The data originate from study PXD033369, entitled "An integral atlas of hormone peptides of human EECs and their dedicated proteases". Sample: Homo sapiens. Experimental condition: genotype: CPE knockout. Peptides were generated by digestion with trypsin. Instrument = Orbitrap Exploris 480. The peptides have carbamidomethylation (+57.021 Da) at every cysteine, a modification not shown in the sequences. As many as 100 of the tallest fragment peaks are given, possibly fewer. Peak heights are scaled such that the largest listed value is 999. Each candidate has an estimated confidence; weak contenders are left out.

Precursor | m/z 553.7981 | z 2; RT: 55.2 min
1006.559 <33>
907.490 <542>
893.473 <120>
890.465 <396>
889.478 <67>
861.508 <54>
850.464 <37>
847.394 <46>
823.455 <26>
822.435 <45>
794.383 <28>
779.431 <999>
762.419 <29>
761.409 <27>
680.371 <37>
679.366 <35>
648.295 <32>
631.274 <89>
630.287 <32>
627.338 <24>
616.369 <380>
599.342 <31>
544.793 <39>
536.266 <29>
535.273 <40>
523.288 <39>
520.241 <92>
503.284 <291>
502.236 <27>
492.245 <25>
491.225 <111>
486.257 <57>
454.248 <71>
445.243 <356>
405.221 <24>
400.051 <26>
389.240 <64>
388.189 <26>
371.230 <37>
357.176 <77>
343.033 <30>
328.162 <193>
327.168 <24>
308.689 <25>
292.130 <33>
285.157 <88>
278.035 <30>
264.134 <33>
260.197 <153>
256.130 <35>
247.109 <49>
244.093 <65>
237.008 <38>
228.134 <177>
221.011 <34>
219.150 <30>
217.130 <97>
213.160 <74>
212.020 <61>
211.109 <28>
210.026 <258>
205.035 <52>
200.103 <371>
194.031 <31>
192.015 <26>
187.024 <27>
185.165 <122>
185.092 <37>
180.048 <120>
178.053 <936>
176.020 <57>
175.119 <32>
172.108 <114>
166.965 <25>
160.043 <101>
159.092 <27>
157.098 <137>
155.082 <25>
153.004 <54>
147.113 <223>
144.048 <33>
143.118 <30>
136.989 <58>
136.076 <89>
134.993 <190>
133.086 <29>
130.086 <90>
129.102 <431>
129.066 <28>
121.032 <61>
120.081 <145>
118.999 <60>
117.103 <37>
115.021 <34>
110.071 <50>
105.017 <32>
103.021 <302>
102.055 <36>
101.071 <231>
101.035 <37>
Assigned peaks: 101.035 = b1, 101.071 = Q immonium, 102.055 = E immonium, 129.102 = y1-H2O, 130.086 = y1-NH3, 136.076 = Y immonium, 147.113 = y1, 172.108 = a2, 200.103 = b2, 228.134 = VQ internal, 244.093 = NE internal, 260.197 = y2, 264.134 = QY-CO internal, 292.130 = QY internal, 308.689 = y5(2+), 328.162 = b3, 357.176 = LNE internal, 371.230 = y3-H2O, 389.240 = y3, 445.243 = y7-H2O(2+), 454.248 = y7(2+), 486.257 = y4-NH3, 491.225 = b4, 503.284 = y4, 520.241 = YLNE internal, 544.793 = parent-H2O(2+), 599.342 = y5-NH3, 616.369 = y5, 779.431 = y6, 847.394 = b7, 889.478 = y7-H2O, 890.465 = y7-NH3, 907.490 = y7, 1006.559 = y8
Putative IDs:
#1 [Carbamyl]-GVQYLNEIK - good, 85%
Modifications: carbamylation on the N-terminus; Elemental formula: C49H79N13O16; Matched intensity: 56%; Backbone bonds with an ion: 8 of 8; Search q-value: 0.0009; Species: Homo sapiens; Observed mass: 1105.582 Da; Stretches of unproven order: none